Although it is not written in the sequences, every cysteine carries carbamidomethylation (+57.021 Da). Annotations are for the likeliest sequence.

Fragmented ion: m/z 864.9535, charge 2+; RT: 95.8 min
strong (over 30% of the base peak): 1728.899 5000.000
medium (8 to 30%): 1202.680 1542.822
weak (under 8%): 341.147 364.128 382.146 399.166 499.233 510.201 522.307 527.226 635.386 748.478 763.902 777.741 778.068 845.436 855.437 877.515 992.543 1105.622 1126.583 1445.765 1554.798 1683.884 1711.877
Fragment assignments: 1728.899 (p) | 1202.680 (y10) | 1542.822 (y13) | 527.226 (b4) | 522.307 (y4) | 510.201 (b4-NH3) | 635.386 (y5) | 341.147 (int PDQ) | 992.543 (y8) | 877.515 (y7) | 1105.622 (y9) | 748.478 (y6) | 399.166 (b3) | 1445.765 (y12) | 1554.798 (b13) | 499.233 (a4)
Putative peptide: WPDQPLDEIIAYIR (very high, 99%)
Modified residues: none
Elemental formula: C81H121N19O23
Mass error: +2.4 ppm
Explained intensity: 71%
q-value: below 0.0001
Precursor neutral mass: 1727.892 Da

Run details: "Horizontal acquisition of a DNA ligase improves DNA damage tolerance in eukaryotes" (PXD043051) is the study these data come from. The specimen is from Adineta vaga. Recorded for this sample: material: whole animal soluble protein extract. The digesting enzyme was trypsin. The peptides were measured on timsTOF Pro.